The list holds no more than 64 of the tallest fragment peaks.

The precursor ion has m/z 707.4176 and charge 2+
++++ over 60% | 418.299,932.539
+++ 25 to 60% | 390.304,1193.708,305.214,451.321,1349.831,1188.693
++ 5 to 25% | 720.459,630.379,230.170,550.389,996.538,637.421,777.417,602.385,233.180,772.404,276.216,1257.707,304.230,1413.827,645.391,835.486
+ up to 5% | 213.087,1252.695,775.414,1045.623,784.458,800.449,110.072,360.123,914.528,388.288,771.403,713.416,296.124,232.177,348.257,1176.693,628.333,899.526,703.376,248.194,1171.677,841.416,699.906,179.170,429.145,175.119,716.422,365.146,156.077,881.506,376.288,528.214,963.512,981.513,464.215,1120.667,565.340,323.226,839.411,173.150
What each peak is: {"b1": 418.299, "y6-CH4SO": 932.539, "a1": 390.304, "whole tag": 305.214, "y1": 451.321, "y4-CH4SO": 720.459, "b3": 630.379, "y2": 550.389, "y6": 996.538, "y3": 637.421, "b4": 777.417, "a3": 602.385, "parent": 1413.827, "y5-CH4SO": 835.486, "y4": 784.458, "b5-CH4SO": 800.449, "internal PDM[Oxidation]": 360.123, "b4-CH4SO": 713.416, "b6": 963.512}
Candidate: [TMTpro]-LPDM[Oxidation]SVK[TMTpro] (high)
PTMs: a TMTpro tag on the N-terminus, oxidation on M4 and a TMTpro tag on K7 | Molecular formula: C50[13C]14H110N10[15N]4O18S | Theoretical neutral mass: 1412.8194 Da | Explained intensity: 62% | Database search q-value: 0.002 | Measured neutral mass: 1412.821 Da

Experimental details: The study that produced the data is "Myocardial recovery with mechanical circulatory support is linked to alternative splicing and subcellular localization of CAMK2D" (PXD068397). Source organism: Homo sapiens. Protein digestion was performed with trypsin. The data come from Q Exactive HF-X. Note that fragments of known charge are reported as if singly charged.